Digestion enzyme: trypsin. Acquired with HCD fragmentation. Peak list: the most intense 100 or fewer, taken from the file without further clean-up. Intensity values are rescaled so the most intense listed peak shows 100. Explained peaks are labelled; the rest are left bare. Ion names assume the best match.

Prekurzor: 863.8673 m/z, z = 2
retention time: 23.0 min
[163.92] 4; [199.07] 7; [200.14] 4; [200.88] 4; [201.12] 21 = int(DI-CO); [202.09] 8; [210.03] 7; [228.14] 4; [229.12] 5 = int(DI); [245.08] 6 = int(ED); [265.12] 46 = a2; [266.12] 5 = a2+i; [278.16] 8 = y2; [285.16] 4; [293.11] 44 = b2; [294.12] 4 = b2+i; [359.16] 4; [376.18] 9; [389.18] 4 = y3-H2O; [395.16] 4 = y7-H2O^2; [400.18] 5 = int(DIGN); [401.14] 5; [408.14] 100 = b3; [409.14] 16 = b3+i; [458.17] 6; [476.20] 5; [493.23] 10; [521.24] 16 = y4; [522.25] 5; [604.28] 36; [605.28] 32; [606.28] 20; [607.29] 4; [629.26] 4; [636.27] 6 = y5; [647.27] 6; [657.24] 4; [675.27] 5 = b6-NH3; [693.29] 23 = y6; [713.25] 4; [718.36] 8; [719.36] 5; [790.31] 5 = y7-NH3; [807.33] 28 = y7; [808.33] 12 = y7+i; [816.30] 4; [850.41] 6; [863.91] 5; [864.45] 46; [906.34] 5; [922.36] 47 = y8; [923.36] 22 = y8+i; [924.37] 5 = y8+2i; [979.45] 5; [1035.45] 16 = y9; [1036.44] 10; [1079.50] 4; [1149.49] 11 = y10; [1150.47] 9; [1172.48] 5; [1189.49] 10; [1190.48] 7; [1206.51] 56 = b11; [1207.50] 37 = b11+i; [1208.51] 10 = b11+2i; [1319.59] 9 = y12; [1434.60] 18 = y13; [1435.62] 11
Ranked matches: {"YEDIGNIDNGDNEMK": 0.99}
Calculated monoisotopic mass: 1725.7152 Da | Mass error: +2.8 ppm | Bond coverage: 10 of 14 | Stretches of unproven order: Y1-E2, I4-G5, N12-E13, M14-K15